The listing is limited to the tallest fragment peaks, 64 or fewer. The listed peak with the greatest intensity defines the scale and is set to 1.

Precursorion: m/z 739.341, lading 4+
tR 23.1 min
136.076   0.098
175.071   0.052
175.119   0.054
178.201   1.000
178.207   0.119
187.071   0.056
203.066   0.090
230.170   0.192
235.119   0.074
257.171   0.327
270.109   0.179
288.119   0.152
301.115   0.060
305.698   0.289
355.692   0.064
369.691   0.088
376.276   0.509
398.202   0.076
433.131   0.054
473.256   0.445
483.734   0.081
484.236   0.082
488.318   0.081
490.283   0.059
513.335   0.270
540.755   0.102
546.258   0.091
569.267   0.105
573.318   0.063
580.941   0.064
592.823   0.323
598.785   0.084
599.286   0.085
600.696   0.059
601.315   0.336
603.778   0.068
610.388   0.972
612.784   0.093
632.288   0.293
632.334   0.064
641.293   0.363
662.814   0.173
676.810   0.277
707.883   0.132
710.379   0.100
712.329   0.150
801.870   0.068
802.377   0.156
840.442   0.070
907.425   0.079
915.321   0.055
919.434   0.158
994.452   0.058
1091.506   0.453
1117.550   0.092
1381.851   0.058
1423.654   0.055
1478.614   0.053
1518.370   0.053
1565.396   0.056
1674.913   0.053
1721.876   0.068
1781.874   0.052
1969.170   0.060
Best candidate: (+229.16)-AGDQHGGGGGGGSGAAGGGGGENYDDPHK(+229.16), 99%
Explained intensity: 56%
Peptide ends: one end was not made by the enzyme
Order taken from the database: A1-D3, G17-E22, N23-Y24
Fragment annotation: y1 +K(+229.16) 376.276 | y2 +H 513.335 | y2^2 257.171 | y3 +P 610.388 | y3^2 305.698 | y5 +DD 840.442 | y7 +NY 1117.550 | y14^2 801.870 | b3 +(+229.16)-AGD 473.256 | b4 +Q 601.315 | b5^2 +H 369.691 | b6^2 +G 398.202 | b9^2 +GGG 483.734 | b11^2 +GG 540.755 | b12^2 +G 569.267 | b13^2 +S 612.784 | b14^2 +G 641.293 | b15^2 +A 676.810 | b16 +A 1423.654 | b16^2 712.329 | b13-H2O^2 603.778 | b14-H2O^2 632.288 | a4 573.318 | int. GE 187.071 | int. PH 235.119 | int. GDQ 301.115 | imm(Y) 136.076 | whole tag 230.170 | b9^2 iso1 484.236

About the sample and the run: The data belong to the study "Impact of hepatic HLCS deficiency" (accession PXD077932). The sample under study is from Mus musculus. The sample: run type: fraction series; material: liver; genotype: Hlcs floxed; time: 24 h fasted; tmt mix: eGFP-injected control and iCre-injected Hlcs liver knockout; fraction: 5. Proteolysis: trypsin. Instrument: Orbitrap Fusion Lumos; fragmentation: HCD.